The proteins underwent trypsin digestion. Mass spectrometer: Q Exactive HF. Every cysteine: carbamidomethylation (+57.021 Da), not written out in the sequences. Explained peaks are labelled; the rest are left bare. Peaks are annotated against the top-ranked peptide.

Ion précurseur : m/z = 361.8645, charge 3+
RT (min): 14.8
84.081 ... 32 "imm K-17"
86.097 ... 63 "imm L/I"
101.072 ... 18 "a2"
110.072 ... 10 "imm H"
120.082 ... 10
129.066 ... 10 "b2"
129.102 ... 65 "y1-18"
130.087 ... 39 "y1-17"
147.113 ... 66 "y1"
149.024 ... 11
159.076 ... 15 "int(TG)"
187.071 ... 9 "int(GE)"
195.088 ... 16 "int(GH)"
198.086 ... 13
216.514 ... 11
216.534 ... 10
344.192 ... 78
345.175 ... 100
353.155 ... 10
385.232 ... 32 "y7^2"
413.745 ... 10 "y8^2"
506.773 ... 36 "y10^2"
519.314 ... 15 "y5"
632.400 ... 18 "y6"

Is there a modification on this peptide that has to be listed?
No, nothing to report.

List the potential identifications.
1. AGEGHITTGLK (99%)

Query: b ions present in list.
b2.

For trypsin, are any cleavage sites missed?
Zero missed sites.